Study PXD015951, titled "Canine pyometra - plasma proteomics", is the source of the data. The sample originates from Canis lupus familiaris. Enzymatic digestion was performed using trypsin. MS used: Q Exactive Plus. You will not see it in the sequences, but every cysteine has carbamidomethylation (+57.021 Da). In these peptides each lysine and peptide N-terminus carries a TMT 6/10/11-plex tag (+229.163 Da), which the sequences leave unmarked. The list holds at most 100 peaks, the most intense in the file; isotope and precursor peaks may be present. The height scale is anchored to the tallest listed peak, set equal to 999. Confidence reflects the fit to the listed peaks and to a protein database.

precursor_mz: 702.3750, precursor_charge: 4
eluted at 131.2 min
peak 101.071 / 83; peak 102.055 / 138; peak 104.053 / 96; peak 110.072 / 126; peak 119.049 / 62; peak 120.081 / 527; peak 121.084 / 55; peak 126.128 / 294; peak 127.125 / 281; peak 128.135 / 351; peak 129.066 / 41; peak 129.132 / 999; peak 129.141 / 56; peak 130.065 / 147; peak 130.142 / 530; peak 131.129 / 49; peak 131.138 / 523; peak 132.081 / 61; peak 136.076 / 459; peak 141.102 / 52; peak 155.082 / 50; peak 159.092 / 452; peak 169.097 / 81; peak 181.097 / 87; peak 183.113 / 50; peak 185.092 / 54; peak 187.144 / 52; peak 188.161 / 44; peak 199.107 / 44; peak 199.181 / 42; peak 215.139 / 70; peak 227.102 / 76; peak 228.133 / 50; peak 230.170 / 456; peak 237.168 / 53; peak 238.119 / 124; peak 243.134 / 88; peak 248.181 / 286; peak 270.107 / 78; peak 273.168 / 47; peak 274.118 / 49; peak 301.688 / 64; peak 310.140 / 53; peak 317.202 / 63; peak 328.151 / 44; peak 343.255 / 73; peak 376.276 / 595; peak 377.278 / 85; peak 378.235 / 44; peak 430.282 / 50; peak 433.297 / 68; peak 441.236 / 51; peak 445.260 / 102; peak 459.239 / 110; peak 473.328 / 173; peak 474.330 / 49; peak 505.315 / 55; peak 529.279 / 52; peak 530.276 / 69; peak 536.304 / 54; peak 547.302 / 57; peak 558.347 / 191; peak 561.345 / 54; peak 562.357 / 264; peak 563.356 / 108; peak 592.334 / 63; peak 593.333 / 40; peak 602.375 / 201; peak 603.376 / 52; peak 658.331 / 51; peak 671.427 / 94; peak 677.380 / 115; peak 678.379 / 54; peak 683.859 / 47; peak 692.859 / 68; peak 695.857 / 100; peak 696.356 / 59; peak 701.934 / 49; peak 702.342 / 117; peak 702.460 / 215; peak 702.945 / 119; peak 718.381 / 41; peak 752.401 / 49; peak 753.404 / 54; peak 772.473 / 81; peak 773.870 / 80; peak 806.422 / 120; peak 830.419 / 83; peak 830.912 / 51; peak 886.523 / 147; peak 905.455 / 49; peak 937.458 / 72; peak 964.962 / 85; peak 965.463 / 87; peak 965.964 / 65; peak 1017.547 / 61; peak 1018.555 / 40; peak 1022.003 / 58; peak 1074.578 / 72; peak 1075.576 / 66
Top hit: ISQLTNMGPTELLIEMEDWK - 99%
Formula: C119[13C]8H206N26[15N]2O38S2 | Monoisotopic mass: 2805.4698 Da | Error: +0.4 ppm | Share of listed intensity explained: 54% | Observed mass: 2805.471 Da | Residues the ladder does not order: P9-E15
Matched peaks:
376.276: y1
562.357: y2
677.380: y3
806.422: y4
937.458: y5
343.255: b1
430.282: b2
558.347: b3
671.427: b4
772.473: b5
886.523: b6
1017.547: b7
1074.578: b8
273.168: y2-NH3²⁺
310.140: internal PTE-H2O
328.151: internal PTE
441.236: internal PTEL
101.071: imm. Q
102.055: imm. E
104.053: imm. M
159.092: imm. W
230.170: cleaved tag
126.128: tag reporter
127.125: tag reporter
128.135: tag reporter
129.132: tag reporter
129.141: tag reporter
130.142: tag reporter
131.138: tag reporter
377.278: y1 isotope
563.356: y2 isotope
678.379: y3 isotope
1018.555: b7 isotope
1075.576: b8 isotope